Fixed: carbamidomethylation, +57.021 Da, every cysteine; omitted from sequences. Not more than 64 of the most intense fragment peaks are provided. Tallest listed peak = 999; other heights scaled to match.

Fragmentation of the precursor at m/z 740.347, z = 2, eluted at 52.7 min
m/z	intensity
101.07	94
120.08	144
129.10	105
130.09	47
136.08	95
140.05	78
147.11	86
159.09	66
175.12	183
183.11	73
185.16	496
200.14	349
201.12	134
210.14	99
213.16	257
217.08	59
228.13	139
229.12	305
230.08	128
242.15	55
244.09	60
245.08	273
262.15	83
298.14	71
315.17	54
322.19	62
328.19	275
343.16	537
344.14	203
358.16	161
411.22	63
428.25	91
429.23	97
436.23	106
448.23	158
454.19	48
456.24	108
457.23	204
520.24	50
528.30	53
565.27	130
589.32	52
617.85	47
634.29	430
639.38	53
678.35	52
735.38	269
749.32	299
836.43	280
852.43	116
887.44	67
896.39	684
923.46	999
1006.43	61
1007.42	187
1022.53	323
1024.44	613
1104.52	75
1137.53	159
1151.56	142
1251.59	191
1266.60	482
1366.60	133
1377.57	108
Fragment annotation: y1 +R (175.12), y2 +S (262.15), y3 +W (448.23), y5 +GE (634.29), y6 +D (749.32), y7 +F (896.39), y8 +Q (1024.44), y9 +L (1137.53), y11 +DN (1366.60), b2 +LD (229.12), b3 +N (343.16), b4 +L (456.24), y8-H2O (1006.43), y8-NH3 (1007.42), a2 (201.12), a3 (315.17), a4 (428.25), Q immonium (101.07), F immonium (120.08), W immonium (159.09)
Sequence: LDNLQFDGEWSR (confidence 99%)
Mods: none; Intensity explained: 39%; From protein: VWFA domain-containing protein (LOC116307829, A0A6P8J883); Protein positions: 173-184; Precursor neutral mass: 1478.679 Da; Residues whose order the peaks leave open: G8-E9

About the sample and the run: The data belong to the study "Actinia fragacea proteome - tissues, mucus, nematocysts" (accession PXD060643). Biological source: Actinia fragacea. Experimental condition: extract: SDT buffer protein extract, trypsin digest. Proteolysis: trypsin. Tandem mass spectra were obtained on Q Exactive HF.